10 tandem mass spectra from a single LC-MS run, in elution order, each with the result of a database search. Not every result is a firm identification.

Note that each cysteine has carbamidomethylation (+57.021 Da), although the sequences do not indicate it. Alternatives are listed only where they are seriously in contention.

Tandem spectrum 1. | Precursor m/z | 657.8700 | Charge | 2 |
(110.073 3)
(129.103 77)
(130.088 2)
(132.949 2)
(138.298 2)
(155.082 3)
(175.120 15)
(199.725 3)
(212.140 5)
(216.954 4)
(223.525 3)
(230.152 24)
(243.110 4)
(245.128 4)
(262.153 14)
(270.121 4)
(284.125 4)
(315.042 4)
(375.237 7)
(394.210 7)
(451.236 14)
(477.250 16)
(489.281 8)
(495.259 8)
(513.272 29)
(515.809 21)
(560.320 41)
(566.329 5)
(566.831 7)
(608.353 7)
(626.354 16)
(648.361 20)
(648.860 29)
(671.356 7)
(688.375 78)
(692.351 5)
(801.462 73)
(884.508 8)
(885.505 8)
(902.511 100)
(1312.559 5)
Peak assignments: [(175.120, "y1"), (262.153, "y2"), (375.237, "y3"), (489.281, "y4"), (560.320, "y5"), (688.375, "y6"), (801.462, "y7"), (902.511, "y8"), (515.809, "y9^2+"), (245.128, "y2-17"), (671.356, "y6-17"), (884.508, "y8-18"), (212.140, "internal KT-18"), (230.152, "internal KT"), (885.505, "y8-18 M+1")]
Matches: {"[Acetyl]-ELKTIQANLSR": "fairly high, 90%"}
Formula: C56H99N17O19; Theoretical neutral mass: 1313.7303 Da; Residues whose order the peaks leave open: E1-L2

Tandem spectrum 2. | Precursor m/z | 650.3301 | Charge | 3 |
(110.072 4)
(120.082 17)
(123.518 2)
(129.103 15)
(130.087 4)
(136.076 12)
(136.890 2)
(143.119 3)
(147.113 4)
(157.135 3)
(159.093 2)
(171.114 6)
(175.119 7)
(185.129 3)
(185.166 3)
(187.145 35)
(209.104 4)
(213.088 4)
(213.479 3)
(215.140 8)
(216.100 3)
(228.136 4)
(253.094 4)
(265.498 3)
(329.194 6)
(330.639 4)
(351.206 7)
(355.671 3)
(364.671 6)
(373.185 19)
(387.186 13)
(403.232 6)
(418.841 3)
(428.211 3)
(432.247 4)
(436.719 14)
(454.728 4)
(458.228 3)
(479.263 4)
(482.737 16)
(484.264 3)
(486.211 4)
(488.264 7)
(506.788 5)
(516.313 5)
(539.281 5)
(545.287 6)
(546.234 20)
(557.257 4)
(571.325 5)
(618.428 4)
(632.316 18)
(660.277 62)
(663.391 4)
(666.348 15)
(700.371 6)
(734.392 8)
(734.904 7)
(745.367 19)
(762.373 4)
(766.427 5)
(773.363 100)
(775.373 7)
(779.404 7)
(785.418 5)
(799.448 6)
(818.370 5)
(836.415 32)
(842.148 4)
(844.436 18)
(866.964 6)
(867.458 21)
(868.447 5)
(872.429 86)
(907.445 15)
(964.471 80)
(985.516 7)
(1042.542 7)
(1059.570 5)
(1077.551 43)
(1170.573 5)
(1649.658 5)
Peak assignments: [(147.113, "y1"), (351.206, "y3"), (488.264, "y4"), (545.287, "y5"), (632.316, "y6"), (836.415, "y8"), (907.445, "y9"), (964.471, "y10"), (482.737, "y10^2+"), (1077.551, "y11"), (539.281, "y11^2+"), (1042.542, "b9"), (129.103, "y1-18"), (130.087, "y1-17"), (428.211, "b7-17^2+"), (484.264, "b8-18^2+"), (403.232, "a3"), (110.072, "immonium H"), (120.082, "immonium F"), (136.076, "immonium Y")]
Matches: {"[Acetyl]-PKYDNIVIGAGFSGHGFK": "fairly high, 90%"}
Formula: C91H133N23O25; Theoretical neutral mass: 1947.9843 Da; Residues whose order the peaks leave open: P1-V7, G11-F12, G16-F17

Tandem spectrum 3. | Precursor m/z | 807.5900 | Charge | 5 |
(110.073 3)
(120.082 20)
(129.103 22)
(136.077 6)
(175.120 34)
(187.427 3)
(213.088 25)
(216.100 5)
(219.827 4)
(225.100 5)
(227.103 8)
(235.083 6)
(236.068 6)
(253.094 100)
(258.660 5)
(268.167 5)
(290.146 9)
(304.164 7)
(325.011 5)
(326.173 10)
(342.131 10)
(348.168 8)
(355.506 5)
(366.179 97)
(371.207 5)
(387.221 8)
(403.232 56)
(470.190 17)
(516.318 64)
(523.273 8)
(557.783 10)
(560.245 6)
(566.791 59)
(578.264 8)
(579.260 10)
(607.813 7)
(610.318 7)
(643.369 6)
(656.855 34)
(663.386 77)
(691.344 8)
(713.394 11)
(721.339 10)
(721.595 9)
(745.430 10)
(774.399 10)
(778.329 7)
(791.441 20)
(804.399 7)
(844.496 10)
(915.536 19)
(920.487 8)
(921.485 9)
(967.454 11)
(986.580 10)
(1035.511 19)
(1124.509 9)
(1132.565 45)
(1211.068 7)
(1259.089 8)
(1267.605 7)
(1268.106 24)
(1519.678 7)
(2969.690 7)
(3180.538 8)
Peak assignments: [(175.120, "y1"), (290.146, "y2"), (403.232, "y3"), (516.318, "y4"), (258.660, "y4^2+"), (663.386, "y5"), (791.441, "y6"), (920.487, "y7"), (1035.511, "y8"), (1132.565, "y9"), (566.791, "y9^2+"), (1124.509, "b29^3+"), (387.221, "y6-18^2+"), (557.783, "y9-18^2+"), (213.088, "internal PD"), (225.100, "internal DH-28"), (227.103, "internal PE"), (253.094, "internal DH"), (268.167, "internal PAV"), (326.173, "internal LPD"), (342.131, "internal PDE"), (366.179, "internal DHL"), (371.207, "internal VRD"), (470.190, "internal PDEQ"), (110.073, "immonium H"), (120.082, "immonium F"), (136.077, "immonium Y"), (921.485, "y7 M+1")]
Matches: {"SFVRDHLPDLKPEPAVIESCMYTN[Deamidated]TPDEQFILDR": "low, 55%", "SFVRDHLPDLKPEPAVIESCMYTNTPDEQFILDR via the M+1 peak": "very low, 30%"}
Either deamidation, or the instrument picked a heavier isotope.

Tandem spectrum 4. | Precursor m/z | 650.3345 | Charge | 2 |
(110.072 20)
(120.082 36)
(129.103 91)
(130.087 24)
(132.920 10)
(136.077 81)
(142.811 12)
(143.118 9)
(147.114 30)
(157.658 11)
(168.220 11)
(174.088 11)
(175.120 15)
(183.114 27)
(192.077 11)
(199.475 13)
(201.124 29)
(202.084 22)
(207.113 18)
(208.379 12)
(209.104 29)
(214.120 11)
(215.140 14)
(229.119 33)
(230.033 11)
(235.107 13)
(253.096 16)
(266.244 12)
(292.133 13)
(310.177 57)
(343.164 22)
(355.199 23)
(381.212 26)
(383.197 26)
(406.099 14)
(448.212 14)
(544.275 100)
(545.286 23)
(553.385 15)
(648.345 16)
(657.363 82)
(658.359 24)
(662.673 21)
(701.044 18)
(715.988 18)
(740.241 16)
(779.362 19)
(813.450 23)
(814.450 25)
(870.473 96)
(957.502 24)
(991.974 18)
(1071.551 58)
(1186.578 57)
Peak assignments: [(147.114, "y1"), (310.177, "y2"), (381.212, "y3"), (544.275, "y4"), (657.363, "y5"), (813.450, "y7"), (870.473, "y8"), (957.502, "y9"), (1071.551, "y10"), (1186.578, "y11"), (229.119, "b2"), (343.164, "b3"), (129.103, "y1-18"), (130.087, "y1-17"), (201.124, "a2"), (174.088, "internal NS-28"), (202.084, "internal NS"), (207.113, "internal YA-28"), (214.120, "internal GGV"), (235.107, "internal YA"), (136.077, "immonium Y")]
Matches: {"LDNSGGVIYAYK": "high, 99%"}
Formula: C59H90N14O19; Theoretical neutral mass: 1298.6507 Da; Residues whose order the peaks leave open: G6-V7

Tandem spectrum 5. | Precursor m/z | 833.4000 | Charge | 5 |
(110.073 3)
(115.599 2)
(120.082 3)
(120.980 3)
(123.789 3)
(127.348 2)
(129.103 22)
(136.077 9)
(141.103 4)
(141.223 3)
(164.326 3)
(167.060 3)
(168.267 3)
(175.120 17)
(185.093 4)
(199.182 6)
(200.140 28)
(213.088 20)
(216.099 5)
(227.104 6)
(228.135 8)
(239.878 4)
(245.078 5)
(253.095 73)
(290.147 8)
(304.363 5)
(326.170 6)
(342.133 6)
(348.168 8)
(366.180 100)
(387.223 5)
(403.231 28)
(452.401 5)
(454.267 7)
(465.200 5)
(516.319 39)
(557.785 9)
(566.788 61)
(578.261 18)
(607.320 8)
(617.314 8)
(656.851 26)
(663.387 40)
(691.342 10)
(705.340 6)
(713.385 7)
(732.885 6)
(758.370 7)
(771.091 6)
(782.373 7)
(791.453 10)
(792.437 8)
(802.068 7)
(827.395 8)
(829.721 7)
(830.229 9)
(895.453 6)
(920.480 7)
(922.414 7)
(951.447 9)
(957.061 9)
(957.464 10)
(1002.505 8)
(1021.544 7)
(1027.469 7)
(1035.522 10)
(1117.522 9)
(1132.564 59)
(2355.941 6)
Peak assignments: [(175.120, "y1"), (290.147, "y2"), (403.231, "y3"), (516.319, "y4"), (663.387, "y5"), (791.453, "y6"), (920.480, "y7"), (1035.522, "y8"), (1132.564, "y9"), (566.788, "y9^2+"), (617.314, "y10^2+"), (387.223, "y6-18^2+"), (557.785, "y9-18^2+"), (342.133, "internal PDE"), (366.180, "internal DHL"), (454.267, "internal PDLK"), (110.073, "immonium H"), (120.082, "immonium F"), (136.077, "immonium Y")]
Matches: {"[Carbamyl]-SSFVRDHLPDLKPEPAVIESCMYTNTPDEQFILDR": "fairly high, 90%"}
Formula: C182H280N48O60S2; Theoretical neutral mass: 4161.9776 Da; Residues whose order the peaks leave open: S1-N25

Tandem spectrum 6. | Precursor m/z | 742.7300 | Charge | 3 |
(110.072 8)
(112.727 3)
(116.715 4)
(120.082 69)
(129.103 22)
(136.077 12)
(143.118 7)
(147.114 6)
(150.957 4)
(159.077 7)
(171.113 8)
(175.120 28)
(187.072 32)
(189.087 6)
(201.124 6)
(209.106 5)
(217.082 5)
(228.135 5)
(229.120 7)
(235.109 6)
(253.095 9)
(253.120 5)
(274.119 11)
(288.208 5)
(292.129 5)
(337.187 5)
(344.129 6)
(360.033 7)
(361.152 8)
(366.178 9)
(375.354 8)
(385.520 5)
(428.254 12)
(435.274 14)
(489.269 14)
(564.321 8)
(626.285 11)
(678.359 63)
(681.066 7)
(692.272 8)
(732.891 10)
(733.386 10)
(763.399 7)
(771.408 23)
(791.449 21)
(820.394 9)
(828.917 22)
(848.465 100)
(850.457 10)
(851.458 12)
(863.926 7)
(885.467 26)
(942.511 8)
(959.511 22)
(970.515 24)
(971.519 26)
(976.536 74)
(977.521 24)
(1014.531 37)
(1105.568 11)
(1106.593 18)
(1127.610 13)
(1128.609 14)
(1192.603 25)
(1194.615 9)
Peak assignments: [(175.120, "y1"), (288.208, "y2"), (435.274, "y3"), (564.321, "y4"), (678.359, "y5"), (791.449, "y6"), (848.465, "y7"), (976.536, "y8"), (1105.568, "y9"), (1192.603, "y10"), (171.113, "b1"), (959.511, "y8-17"), (143.118, "a1"), (189.087, "internal SE-28"), (217.082, "internal SE"), (228.135, "internal IN"), (235.109, "internal SF"), (274.119, "internal GSF-18"), (292.129, "internal GSF"), (120.082, "immonium F")]
Matches: {"[Acetyl]-KFALLKGSFSEQGINEFLR": "fairly high, 90%"}
Formula: C103H160N26O29; Theoretical neutral mass: 2225.1845 Da; Residues whose order the peaks leave open: F2-F9

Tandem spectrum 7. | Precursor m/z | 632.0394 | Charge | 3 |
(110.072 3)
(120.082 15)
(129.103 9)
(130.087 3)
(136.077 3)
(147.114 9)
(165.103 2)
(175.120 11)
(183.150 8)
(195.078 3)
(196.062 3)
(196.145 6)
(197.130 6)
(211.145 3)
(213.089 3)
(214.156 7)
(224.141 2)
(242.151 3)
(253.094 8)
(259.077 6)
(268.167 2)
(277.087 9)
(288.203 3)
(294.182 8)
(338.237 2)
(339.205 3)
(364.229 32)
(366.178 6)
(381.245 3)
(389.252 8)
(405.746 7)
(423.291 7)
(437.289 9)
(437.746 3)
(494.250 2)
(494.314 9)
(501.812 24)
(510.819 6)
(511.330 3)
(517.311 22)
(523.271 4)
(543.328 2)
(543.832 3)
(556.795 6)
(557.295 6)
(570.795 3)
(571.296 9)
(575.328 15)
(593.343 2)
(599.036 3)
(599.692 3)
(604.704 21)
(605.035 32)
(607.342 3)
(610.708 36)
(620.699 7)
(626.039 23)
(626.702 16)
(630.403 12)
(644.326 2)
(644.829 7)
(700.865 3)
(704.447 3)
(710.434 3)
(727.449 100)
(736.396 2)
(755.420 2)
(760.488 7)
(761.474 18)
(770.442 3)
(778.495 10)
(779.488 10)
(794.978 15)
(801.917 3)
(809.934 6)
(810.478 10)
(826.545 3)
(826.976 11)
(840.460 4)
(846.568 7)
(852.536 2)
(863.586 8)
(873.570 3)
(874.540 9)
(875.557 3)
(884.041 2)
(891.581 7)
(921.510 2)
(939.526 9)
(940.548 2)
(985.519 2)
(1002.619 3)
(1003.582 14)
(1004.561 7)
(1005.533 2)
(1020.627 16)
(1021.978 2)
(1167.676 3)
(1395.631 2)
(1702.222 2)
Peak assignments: [(175.120, "y1"), (288.203, "y2"), (389.252, "y3"), (517.311, "y4"), (630.403, "y5"), (727.449, "y6"), (364.229, "y6^2+"), (437.746, "y7^2+"), (770.442, "y13^2+"), (826.976, "y14^2+"), (242.151, "b2"), (511.330, "b4"), (778.495, "b7"), (891.581, "b8"), (1020.627, "b9"), (510.819, "b9^2+"), (405.746, "y7-64^2+"), (939.526, "y8-64"), (985.519, "y8-18"), (224.141, "b2-18"), (494.314, "b4-17"), (704.447, "b6-17"), (760.488, "b7-18"), (761.474, "b7-17"), (873.570, "b8-18"), (437.289, "b8-18^2+"), (1002.619, "b9-18"), (501.812, "b9-18^2+"), (575.328, "b10-18^2+"), (214.156, "a2"), (863.586, "a8"), (610.708, "p-64^3+"), (626.039, "p-18^3+"), (183.150, "internal PL-28"), (211.145, "internal PL"), (259.077, "internal EM[Oxidation]-18"), (268.167, "internal PLG"), (277.087, "internal EM[Oxidation]"), (339.205, "internal PLQ")]
Matches: {"QLLRPLGIEM[Oxidation]PLQTLR": "high, 99%"}
Formula: C84H148N24O23S; Theoretical neutral mass: 1893.0870 Da; Residues whose order the peaks leave open: Q1-L2, P5-G7

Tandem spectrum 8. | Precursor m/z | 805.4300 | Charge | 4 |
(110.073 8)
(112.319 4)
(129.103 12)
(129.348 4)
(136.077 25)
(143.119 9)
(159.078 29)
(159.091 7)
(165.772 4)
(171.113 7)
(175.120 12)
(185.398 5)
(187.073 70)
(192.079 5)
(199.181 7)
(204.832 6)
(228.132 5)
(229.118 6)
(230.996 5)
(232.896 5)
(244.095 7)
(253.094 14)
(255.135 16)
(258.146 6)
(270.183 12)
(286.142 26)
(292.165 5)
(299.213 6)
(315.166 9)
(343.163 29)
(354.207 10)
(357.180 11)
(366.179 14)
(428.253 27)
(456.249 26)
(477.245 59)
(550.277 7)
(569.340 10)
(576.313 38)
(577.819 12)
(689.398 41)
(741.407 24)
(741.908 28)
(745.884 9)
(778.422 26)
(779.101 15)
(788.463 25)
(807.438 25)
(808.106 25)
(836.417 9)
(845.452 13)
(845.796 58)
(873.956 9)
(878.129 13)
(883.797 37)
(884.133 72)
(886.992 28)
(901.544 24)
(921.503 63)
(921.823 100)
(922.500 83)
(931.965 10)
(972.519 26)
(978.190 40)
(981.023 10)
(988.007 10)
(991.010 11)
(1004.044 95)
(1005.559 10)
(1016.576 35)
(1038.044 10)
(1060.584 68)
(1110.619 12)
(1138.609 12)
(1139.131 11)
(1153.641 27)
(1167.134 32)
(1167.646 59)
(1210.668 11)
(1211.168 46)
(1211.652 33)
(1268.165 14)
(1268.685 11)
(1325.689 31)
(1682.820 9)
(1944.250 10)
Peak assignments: [(1004.044, "y18^2+"), (1060.584, "y19^2+"), (1210.668, "y23^2+"), (807.438, "y23^3+"), (1268.165, "y24^2+"), (845.796, "y24^3+"), (1325.689, "y25^2+"), (884.133, "y25^3+"), (921.823, "y26^3+"), (187.073, "b2"), (286.142, "b3"), (343.163, "b4"), (456.249, "b5"), (569.340, "b6"), (228.132, "y3-18"), (357.180, "y4-17"), (159.078, "a2"), (258.146, "a3"), (315.166, "a4"), (270.183, "internal VGL"), (136.077, "immonium Y")]
Matches: {"GEVGLLDN[Deamidated]SGGVIYAYKALRALQDAIRQLGG": "low, 50%", "GEVGLLDNSGGVIYAYKALRALQ[Deamidated]DAIRQLGG": "very low, 20%", "GEVGLLDNSGGVIYAYKALRALQDAIRQ[Deamidated]LGG": "very low, 15%"}
Positional isomers that this scan does not fully resolve.

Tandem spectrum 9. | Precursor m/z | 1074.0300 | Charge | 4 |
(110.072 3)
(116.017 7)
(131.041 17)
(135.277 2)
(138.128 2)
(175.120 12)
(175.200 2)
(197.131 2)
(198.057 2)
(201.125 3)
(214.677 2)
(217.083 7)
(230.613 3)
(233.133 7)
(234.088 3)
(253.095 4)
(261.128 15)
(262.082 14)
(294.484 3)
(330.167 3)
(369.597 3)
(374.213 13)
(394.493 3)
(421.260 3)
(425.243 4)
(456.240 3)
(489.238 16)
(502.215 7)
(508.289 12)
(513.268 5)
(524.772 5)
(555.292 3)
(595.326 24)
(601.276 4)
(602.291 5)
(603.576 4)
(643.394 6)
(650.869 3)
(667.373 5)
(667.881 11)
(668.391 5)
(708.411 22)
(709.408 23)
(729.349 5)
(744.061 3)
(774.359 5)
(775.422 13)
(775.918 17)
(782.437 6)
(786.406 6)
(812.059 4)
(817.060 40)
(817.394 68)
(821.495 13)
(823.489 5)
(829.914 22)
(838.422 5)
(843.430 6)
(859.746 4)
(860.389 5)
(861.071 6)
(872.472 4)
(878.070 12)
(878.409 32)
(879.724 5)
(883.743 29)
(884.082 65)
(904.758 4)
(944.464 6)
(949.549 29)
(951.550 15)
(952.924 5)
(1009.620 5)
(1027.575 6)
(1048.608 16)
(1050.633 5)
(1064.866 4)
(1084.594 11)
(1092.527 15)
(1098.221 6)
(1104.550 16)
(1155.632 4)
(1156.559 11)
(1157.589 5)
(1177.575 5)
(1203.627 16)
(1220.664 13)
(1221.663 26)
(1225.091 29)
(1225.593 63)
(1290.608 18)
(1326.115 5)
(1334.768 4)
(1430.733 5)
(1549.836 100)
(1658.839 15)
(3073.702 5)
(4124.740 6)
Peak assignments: [(175.120, "y1"), (421.260, "y3"), (508.289, "y4"), (595.326, "y5"), (708.411, "y6"), (821.495, "y7"), (949.549, "y8"), (1048.608, "y9"), (1220.664, "y11"), (667.373, "y12^2+"), (1549.836, "y14"), (775.422, "y14^2+"), (1203.627, "y21^2+"), (330.167, "internal TDI"), (110.072, "immonium H"), (775.918, "y14^2+ M+1")]
Matches: {"[Acetyl]-LMKVSYHHGNHADPEERDCPTARTDIGDVQILSSFVR": "fairly high, 90%"}
Formula: C183H286N56O60S2; Theoretical neutral mass: 4292.0491 Da; Residues whose order the peaks leave open: L1-E16, R17-R23, T24-D25, G27-D28, F35-V36

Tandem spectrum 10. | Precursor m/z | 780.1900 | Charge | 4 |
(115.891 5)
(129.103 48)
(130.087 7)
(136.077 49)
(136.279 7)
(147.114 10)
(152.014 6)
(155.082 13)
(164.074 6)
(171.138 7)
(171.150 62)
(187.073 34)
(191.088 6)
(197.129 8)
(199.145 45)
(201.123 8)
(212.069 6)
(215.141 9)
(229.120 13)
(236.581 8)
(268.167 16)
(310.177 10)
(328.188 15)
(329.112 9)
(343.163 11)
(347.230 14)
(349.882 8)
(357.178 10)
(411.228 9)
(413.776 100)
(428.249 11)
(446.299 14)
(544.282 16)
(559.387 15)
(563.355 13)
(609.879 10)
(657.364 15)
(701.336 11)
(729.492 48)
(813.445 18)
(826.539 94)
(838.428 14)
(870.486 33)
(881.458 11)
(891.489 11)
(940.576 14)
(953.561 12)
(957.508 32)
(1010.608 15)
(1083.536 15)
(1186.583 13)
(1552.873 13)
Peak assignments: [(147.114, "y1"), (347.230, "y3"), (446.299, "y4"), (559.387, "y5"), (729.492, "y7"), (826.539, "y8"), (413.776, "y8^2+"), (940.576, "y9"), (129.103, "y1-18"), (130.087, "y1-17"), (215.141, "y4-17^2+"), (268.167, "internal PGL"), (310.177, "internal VVE-18"), (328.188, "internal VVE"), (357.178, "internal EIN")]
Matches: {"QDAIRQLGGIVRDGEKVVEINPGLLVTVK via the M+1 peak": "low, 50%", "QDAIRQ[Deamidated]LGGIVRDGEKVVEINPGLLVTVK": "very low, 20%", "Q[Deamidated]DAIRQLGGIVRDGEKVVEINPGLLVTVK": "very low, 10%", "QDAIRQLGGIVRDGEKVVEIN[Deamidated]PGLLVTVK": "very low, 5%"}

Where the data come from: Sample source (organism): Homo sapiens. The fragmentation method was HCD.